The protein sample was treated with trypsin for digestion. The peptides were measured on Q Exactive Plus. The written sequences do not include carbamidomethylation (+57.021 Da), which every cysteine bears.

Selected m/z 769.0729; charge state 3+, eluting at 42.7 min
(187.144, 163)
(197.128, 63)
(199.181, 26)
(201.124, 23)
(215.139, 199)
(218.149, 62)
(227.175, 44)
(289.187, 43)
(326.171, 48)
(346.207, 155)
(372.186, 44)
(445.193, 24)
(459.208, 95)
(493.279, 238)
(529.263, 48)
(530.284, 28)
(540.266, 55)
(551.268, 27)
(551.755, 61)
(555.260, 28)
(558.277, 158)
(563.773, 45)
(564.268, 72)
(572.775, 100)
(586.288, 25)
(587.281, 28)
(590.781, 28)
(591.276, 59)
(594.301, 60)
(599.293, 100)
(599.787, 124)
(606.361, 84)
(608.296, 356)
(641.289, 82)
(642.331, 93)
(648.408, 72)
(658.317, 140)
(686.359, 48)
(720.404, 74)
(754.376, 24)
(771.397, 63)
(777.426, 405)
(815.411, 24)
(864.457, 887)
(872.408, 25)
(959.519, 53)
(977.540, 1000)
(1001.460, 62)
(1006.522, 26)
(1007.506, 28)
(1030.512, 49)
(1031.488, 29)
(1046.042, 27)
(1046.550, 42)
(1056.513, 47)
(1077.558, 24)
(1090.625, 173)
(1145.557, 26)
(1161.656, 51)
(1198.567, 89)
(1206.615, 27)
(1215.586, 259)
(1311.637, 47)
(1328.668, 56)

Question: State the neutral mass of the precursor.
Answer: 2304.197 Da, from (m/z − 1.00728) × 3.

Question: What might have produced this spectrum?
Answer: LTEDVKENTNAILSGNIFGAAK
Reliability: firm
Could also be: none in contention

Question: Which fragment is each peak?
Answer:
mz,ion
977.54,y_10
864.46,y_9
777.43,y_8
608.30,b_11(2+)
1215.59,b_11
493.28,y_5
215.14,b_2
1090.63,y_11
187.14,a_2
558.28,b_5
346.21,y_4
599.79,b_11-NH3(2+)
572.78,b_10(2+)
599.29,b_11-H2O(2+)
459.21,b_4
1198.57,b_11-NH3
606.36,y_6
720.40,y_7
564.27,b_10-NH3(2+)
197.13,b_2-H2O
218.15,y_2
1328.67,b_12
540.27,b_5-H2O
1161.66,y_12
1030.51,b_9
326.17,b_3-H2O
1311.64,b_12-NH3
563.77,b_10-H2O(2+)
372.19,KEN internal
227.18,IL internal
289.19,y_3
1046.55,y_20(2+) iso1
530.28,a_5
1046.04,y_20(2+)
199.18,IL-CO internal
445.19,TEDV internal
815.41,b_7
201.12,y_2-NH3

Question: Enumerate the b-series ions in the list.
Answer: b2, b4, b5, b7, b9, b10, b11 and b12.

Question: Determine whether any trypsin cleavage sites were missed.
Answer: 1: after K6.